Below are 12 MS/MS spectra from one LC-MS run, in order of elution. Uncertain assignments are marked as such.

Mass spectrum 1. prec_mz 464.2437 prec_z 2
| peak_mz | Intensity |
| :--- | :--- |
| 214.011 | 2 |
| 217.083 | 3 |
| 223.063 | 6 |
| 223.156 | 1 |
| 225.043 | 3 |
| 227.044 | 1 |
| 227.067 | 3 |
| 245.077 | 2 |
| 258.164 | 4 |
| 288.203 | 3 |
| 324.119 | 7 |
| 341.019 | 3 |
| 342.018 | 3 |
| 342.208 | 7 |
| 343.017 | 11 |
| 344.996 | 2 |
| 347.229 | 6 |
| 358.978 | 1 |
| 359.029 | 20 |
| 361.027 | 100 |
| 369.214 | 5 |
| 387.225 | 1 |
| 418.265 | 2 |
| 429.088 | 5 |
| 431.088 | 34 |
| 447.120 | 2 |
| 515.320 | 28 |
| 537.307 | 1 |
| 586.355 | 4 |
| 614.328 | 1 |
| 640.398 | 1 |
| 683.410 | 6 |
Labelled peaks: 347.229 = y2+, 418.265 = y3+, 515.320 = y4+, 258.164 = y4++, 586.355 = y5+, 683.410 = y6+, 342.208 = y6++, 245.077 = b2+, 227.067 = b2-H2O+, 324.119 = b3-H2O+, 217.083 = a2+, 369.214 = internal PAK[Lactyl], 537.307 = internal PAPAK[Lactyl]
Top hit: EDPAPAK[Lactyl]K (85%) or other (15%)

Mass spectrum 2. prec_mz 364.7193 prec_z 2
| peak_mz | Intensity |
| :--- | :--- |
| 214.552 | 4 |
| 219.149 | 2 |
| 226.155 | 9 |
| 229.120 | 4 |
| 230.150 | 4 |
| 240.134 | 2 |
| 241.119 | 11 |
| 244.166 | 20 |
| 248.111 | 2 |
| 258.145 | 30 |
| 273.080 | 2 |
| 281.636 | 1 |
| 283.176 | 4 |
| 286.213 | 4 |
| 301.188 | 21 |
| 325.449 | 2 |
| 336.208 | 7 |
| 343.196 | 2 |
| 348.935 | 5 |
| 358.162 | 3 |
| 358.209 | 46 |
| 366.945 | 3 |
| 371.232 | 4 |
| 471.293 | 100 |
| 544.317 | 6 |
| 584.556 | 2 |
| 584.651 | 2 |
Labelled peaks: 244.166 = y2+, 301.188 = y3+, 358.209 = y4+, 471.293 = y5+, 336.208 = y6++, 258.145 = b2+, 371.232 = b3+, 226.155 = y2-H2O+, 283.176 = y3-H2O+, 240.134 = b2-H2O+, 241.119 = b2-NH3+, 230.150 = a2+
Top hit: GK[Lactyl]LGGPK (75%) or other (25%)

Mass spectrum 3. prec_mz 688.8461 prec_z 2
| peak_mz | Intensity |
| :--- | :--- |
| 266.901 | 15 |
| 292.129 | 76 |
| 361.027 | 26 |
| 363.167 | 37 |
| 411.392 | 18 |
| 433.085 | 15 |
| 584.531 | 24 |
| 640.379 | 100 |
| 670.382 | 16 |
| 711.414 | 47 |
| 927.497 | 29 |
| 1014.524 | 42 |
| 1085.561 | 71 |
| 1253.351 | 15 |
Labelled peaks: 640.379 = y5+, 711.414 = y6+, 927.497 = y8+, 1014.524 = y9+, 1085.561 = y10+, 292.129 = b2+, 363.167 = b3+
Top hit: YQASSEAPPAK[Lactyl]R (35%) or other (65%)

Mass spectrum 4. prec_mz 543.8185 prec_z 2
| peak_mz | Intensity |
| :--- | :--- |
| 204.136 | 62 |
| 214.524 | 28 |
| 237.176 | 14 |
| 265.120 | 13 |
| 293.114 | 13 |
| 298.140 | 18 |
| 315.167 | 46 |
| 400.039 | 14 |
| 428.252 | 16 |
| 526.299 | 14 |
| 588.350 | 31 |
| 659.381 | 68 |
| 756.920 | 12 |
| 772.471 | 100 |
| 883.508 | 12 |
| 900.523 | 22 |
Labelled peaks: 204.136 = y2+, 659.381 = y7+, 772.471 = y8+, 315.167 = b2+, 428.252 = b3+, 883.508 = b8+, 298.140 = b2-NH3+
Top hit: K[Lactyl]NLKGVNGGK (40%) or other (60%)

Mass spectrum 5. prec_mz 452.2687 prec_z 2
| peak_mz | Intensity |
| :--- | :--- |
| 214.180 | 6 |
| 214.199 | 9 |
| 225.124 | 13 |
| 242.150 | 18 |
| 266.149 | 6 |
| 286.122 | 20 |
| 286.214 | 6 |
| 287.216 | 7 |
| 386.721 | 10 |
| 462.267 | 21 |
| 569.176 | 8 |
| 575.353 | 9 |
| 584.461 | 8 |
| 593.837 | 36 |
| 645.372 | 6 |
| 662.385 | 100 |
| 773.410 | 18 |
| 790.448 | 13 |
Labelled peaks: 462.267 = y3+, 575.353 = y4+, 662.385 = y5+, 790.448 = y6+, 242.150 = b2+, 773.410 = y6-NH3+, 386.721 = y6-H2O++, 225.124 = b2-NH3+
Top hit: LQSLSK[Lactyl]R (75%) or other (25%)

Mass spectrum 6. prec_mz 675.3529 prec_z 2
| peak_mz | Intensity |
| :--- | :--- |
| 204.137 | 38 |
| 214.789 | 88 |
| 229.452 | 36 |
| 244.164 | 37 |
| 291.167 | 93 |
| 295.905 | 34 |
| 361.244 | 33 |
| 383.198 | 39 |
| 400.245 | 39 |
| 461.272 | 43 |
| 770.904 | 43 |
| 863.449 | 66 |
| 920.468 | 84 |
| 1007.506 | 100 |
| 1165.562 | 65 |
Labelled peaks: 204.137 = y2+, 291.167 = y3+, 461.272 = y5+, 863.449 = y8+, 920.468 = y9+, 1007.506 = y10+, 1165.562 = y12+
Top hit: LAGTSGSDK[Lactyl]GLSGK (90%)

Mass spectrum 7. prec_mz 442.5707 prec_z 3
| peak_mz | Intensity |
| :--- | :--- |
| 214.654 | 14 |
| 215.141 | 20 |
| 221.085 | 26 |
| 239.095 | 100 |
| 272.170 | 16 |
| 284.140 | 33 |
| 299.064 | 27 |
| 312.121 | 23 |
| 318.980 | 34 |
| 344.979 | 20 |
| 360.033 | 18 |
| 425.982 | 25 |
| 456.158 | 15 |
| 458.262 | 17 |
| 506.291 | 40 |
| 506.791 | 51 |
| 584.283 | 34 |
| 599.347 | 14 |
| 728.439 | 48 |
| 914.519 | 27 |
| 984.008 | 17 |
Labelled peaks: 272.170 = y2+, 728.439 = y6+, 914.519 = y7+, 506.291 = y8++
Top hit: AGGEPWGAK[Lactyl]KPR (20%) or AGGEPWGAKK[Lactyl]PR (15%) or other (65%)
The site of the modification is ambiguous.

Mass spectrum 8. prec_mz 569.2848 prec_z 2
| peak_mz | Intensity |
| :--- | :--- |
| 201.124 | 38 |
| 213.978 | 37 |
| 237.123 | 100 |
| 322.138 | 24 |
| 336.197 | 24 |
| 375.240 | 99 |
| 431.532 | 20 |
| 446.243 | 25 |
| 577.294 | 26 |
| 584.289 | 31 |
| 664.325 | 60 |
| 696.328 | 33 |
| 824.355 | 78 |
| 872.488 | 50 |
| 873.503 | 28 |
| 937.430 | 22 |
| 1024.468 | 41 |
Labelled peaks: 375.240 = y2+, 577.294 = y4+, 664.325 = y5+, 824.355 = y6+, 937.430 = y7+, 1024.468 = y8+, 201.124 = b2+
Top hit: ISIC[Carbamidomethyl]SSDK[Lactyl]R (75%) or other (25%)

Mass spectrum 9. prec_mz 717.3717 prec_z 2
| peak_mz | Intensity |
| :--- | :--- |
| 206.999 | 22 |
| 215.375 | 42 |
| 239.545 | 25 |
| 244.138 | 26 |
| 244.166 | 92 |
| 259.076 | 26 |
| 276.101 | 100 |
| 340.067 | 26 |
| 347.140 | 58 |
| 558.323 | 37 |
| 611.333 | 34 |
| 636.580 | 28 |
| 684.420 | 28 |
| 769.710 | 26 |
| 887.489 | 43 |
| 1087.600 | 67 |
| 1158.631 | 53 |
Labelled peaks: 244.166 = y2+, 558.323 = y6+, 887.489 = y8+, 1087.600 = y10+, 1158.631 = y11+, 276.101 = b2+, 347.140 = b3+, 259.076 = b2-NH3+
Top hit: M[Oxidation]QASIEK[Lactyl]GGSLPK (40%) or other (60%)

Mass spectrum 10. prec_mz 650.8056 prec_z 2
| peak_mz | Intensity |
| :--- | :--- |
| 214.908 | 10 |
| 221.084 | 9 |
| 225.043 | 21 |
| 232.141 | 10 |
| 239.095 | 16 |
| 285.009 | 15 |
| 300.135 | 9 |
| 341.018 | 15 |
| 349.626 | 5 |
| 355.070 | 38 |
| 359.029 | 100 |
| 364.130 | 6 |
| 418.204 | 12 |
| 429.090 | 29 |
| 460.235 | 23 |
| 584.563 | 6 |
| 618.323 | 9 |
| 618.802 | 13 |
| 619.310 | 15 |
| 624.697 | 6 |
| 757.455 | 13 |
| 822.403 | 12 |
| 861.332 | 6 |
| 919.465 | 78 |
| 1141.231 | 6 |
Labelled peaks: 232.141 = y2+, 418.204 = y4+, 618.323 = y5+, 822.403 = y7+, 919.465 = y8+, 460.235 = y8++, 364.130 = b3-H2O+, 618.802 = p-CH4SO++
Top hit: FSM[Oxidation]PGFK[Lactyl]GEGR (75%) or other (25%)

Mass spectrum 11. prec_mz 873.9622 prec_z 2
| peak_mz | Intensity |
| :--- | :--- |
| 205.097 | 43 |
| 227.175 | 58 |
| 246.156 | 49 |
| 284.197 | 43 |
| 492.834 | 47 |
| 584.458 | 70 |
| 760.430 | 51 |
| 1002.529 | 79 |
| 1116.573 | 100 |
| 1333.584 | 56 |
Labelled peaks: 246.156 = y2+, 760.430 = y7+, 1002.529 = y10+, 1116.573 = y11+, 227.175 = b2+, 284.197 = b3+, 205.097 = internal GF
Top hit: LLGFEANGANGSK[Lactyl]AVAR (40%) or other (60%)

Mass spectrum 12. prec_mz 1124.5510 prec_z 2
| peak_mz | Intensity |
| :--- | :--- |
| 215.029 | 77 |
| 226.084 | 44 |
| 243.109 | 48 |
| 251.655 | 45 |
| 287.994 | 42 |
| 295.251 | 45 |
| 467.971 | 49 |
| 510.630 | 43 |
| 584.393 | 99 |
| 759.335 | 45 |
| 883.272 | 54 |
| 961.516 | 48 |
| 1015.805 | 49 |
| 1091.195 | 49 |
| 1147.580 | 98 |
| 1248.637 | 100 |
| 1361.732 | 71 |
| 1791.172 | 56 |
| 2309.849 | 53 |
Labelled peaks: 961.516 = y8+, 1147.580 = y10+, 1248.637 = y11+, 1361.732 = y12+, 243.109 = b2+, 226.084 = b2-NH3+
Top hit: NQDTEDALLTADSAQTK[Lactyl]NLK (25%) or NQDTEDALLTADSAQTKNLK[Lactyl] (5%) or other (70%)
The site of the modification is ambiguous.

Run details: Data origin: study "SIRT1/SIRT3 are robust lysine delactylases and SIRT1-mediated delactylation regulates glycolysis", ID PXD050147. Sample source (organism): Homo sapiens. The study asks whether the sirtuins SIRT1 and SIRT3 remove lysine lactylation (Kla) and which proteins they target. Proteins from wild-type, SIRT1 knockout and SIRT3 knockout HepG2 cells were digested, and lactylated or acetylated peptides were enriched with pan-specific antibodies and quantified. The sample: strain: HepG2; material: cells; health: hepatoblastoma; genotype: wild type; extract: lysine lactylation peptide enrichment (pan anti-Kla). Protein digestion was performed with trypsin. Spectra were recorded on Q Exactive HF using HCD fragmentation.